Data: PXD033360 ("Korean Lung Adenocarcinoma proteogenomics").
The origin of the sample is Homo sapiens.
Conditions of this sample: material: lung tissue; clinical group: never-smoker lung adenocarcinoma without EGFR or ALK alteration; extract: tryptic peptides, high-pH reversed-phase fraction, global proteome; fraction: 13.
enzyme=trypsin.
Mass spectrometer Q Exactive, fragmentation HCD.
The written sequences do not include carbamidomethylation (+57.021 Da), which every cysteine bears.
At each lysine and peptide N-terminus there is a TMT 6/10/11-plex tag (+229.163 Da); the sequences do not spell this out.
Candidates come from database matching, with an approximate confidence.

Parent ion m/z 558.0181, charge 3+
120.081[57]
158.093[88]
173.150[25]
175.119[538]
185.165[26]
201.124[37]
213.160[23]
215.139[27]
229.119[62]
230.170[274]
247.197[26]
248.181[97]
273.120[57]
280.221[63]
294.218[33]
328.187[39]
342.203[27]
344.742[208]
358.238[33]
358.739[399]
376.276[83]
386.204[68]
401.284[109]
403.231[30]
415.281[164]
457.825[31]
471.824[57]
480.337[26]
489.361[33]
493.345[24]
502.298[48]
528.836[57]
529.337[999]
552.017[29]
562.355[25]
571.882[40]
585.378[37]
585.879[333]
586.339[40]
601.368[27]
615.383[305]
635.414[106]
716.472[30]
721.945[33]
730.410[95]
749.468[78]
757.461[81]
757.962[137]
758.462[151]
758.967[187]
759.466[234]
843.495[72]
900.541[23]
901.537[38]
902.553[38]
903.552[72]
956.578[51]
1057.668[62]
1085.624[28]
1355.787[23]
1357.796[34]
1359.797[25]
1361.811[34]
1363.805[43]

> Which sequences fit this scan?
KEIIDLVLDR
Probability: 99%

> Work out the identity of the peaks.
175.119,y1
403.231,y3
502.298,y4
615.383,y5
730.410,y6
843.495,y7
956.578,y8
1085.624,y9
294.218,b1^2+
716.472,b2
358.739,b2^2+
415.281,b3^2+
471.824,b4^2+
1057.668,b5
529.337,b5^2+
585.879,b6^2+
635.414,b7^2+
749.468,b9^2+
158.093,y1-NH3
273.120,y2-NH3
386.204,y3-NH3
552.017,precursor-H2O^3+
185.165,internal LV-CO
201.124,internal ID-CO
213.160,internal LV
229.119,internal ID
328.187,internal DLV
342.203,internal IID
230.170,tag ion

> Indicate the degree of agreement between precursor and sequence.
With a calculated m/z of 558.0185, the error comes to -0.7 ppm.

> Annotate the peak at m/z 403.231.
m/z 403.231 is labelled y3, which refers to the last 3 residues (LDR), charge 1+.

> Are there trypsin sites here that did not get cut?
The missed-cleavage count is 1, with no cut after K1.